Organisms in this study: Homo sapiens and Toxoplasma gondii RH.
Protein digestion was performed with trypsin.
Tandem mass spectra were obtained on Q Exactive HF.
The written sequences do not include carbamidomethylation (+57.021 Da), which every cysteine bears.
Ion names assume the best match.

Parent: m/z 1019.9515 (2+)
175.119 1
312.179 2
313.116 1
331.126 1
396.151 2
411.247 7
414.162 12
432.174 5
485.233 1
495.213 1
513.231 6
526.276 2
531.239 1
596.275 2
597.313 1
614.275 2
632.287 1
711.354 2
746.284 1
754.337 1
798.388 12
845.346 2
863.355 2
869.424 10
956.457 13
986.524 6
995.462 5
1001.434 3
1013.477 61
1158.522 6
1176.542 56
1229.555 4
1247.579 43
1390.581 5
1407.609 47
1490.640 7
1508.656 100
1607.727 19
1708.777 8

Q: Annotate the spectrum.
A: 175.119 (y1); 312.179 (y2); 411.247 (y3); 526.276 (y4); 597.313 (y5); 711.354 (y6); 798.388 (y7); 869.424 (y8); 956.457 (y9); 1013.477 (y10); 1176.542 (y11); 1247.579 (y12); 1407.609 (y13); 1508.656 (y14); 1607.727 (y15); 1708.777 (y16); 331.126 (b3); 432.174 (b4); 531.239 (b5); 632.287 (b6); 863.355 (b8); 995.462 (y10-H2O); 1158.522 (y11-H2O); 1390.581 (y13-NH3); 1490.640 (y14-H2O); 313.116 (b3-H2O); 414.162 (b4-H2O); 513.231 (b5-H2O); 614.275 (b6-H2O); 845.346 (b8-H2O)

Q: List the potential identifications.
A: DSQTVTCAYGSASNADVHR (confidence 99%)

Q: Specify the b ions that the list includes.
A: b3, b4, b5, b6 and b8.

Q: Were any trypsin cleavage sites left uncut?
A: The peptide contains none.

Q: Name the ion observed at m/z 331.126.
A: The annotation at m/z 331.126 is b3, which stands for the first 3 residues (DSQ), charge 1+.

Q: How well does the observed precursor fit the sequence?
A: A theoretical m/z of 1019.9478 puts the error at +3.6 ppm.